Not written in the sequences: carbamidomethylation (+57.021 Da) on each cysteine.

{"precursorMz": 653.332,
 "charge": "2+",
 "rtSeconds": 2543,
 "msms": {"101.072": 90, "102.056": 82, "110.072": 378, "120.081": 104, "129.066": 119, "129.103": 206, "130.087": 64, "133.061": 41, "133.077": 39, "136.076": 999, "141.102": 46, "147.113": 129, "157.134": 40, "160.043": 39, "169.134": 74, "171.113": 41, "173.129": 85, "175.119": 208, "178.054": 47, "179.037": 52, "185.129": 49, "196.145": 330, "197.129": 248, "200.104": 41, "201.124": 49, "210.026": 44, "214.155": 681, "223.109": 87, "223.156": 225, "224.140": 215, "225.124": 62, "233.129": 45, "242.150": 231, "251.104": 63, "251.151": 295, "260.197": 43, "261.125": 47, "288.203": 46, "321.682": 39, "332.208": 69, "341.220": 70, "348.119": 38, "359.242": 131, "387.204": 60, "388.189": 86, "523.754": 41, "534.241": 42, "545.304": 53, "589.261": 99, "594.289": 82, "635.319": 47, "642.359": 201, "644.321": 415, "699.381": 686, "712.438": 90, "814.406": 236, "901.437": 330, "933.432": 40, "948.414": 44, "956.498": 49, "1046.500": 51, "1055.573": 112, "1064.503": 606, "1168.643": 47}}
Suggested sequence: QIYSDGPGEALR [99%]
Calculated mass: 1304.6361 Da | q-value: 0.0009 | Observed mass: 1304.649 Da | Order not fixed by the main ion series: Q1-I2, G8-E9
Marked peaks: 136.076: immonium Y; 699.381: y7+; 214.155: a2+; 1064.503: y10+; 644.321: precursor-H2O++; 901.437: y9+; 814.406: y8+; 242.150: b2+; 224.140: b2-H2O+; 175.119: y1+; 642.359: y6+; 359.242: y3+; 589.261: b5-H2O+; 101.072: a1+; 223.109: internal YS-CO; 388.189: b3-NH3+; 102.056: immonium E; 251.104: internal YS; 225.124: b2-NH3+; 387.204: b3-H2O+; 545.304: y5+; 1046.500: y10-H2O+; 185.129: internal AL; 288.203: y2+; 523.754: y10-H2O++; 157.134: internal AL-CO; 321.682: y6++

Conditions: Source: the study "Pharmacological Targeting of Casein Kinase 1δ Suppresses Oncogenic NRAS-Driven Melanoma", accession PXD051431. Derived from Homo sapiens. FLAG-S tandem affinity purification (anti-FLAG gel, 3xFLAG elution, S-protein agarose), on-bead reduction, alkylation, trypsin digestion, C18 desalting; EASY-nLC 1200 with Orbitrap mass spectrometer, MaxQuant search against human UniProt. Recorded for this sample: strain: SK-MEL-103; material: cells; treatment: bait: empty vector (FLAG-S); extract: tandem affinity purification (anti-FLAG then S-protein). The enzyme used for digestion was trypsin. Spectra were recorded on Q Exactive using HCD fragmentation.